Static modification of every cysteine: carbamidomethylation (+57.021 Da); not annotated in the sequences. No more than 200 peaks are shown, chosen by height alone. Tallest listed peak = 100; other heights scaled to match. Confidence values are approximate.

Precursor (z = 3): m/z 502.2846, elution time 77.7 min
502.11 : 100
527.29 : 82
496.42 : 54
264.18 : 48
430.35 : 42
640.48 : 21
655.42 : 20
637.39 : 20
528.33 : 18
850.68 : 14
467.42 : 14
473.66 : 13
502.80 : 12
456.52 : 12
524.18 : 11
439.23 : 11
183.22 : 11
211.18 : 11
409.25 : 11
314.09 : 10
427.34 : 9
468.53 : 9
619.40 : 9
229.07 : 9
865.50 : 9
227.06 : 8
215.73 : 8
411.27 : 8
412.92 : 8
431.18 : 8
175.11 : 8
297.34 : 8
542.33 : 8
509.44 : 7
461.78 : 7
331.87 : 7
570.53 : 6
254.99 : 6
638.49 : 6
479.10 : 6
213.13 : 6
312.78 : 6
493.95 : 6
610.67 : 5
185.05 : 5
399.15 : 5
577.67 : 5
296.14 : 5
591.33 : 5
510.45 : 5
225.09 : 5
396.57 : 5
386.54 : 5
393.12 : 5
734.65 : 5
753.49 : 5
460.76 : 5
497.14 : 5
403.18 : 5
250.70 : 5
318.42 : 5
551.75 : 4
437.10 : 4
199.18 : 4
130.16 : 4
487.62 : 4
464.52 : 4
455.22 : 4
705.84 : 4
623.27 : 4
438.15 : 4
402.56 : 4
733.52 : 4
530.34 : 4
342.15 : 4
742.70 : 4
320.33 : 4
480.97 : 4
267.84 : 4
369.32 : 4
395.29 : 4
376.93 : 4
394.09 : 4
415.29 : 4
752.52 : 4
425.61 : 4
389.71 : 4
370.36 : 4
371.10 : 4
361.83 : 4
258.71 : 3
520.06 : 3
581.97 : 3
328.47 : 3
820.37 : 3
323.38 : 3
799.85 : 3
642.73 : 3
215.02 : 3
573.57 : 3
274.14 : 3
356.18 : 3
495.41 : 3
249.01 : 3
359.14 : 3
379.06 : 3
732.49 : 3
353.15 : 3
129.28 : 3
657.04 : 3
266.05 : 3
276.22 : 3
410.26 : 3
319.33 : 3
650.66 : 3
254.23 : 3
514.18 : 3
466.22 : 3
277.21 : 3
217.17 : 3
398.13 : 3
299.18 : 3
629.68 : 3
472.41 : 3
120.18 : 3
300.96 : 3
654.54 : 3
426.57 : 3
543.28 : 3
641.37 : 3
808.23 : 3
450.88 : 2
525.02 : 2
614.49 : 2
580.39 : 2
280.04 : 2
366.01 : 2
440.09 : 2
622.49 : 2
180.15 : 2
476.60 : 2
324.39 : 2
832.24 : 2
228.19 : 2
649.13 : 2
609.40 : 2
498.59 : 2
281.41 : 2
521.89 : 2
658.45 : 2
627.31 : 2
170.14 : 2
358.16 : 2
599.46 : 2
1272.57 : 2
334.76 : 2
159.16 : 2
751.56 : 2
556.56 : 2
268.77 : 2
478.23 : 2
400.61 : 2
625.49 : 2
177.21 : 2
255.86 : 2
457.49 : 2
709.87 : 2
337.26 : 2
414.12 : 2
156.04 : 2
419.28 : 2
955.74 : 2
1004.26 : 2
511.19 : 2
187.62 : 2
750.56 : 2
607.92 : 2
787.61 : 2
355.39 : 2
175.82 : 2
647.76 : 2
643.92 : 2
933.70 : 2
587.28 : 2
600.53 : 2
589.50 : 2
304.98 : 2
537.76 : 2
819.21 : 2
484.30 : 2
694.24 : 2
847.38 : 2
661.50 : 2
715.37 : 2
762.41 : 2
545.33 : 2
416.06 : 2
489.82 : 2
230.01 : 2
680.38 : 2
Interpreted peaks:
175.11	y1
276.22	y2
430.35	y4
215.73	y4^2
527.29	y5
264.18	y5^2
640.48	y6
753.49	y7
850.68	y8
229.07	b2
455.22	b4
542.33	b5
655.42	b6
752.52	b7
865.50	b8
509.44	y5-H2O
211.18	b2-H2O
637.39	b6-H2O
427.34	a4
496.42	precursor-H2O^3
431.18	y4 iso1
528.33	y5 iso1
543.28	b5 iso1
638.49	b6-H2O iso1
641.37	y6 iso1
Proposed sequence: IDPESLPLLPPGTR [very strong, 99%]
Modified residues: none; Chemical formula: C68H113N17O21; Theoretical neutral mass: 1503.8297 Da; Mass error: +1.5 ppm; Explained intensity: 36%; Precursor neutral mass: 1503.832 Da; Residues the ladder does not order: I1-D2, P3-E4, P11-G12

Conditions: Origin (species): Methylorubrum extorquens PA1. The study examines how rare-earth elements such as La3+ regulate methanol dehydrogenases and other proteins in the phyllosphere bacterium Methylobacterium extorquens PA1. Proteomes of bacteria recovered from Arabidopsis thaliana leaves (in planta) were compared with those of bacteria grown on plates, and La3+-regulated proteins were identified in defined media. Recorded for this sample: strain: PA1; material: bacterial cells; setting: in planta (Arabidopsis thaliana phyllosphere). The protease here was trypsin. Instrument and fragmentation method: Orbitrap Fusion, HCD. Expect fragment mass errors of up to 0.5 m/z.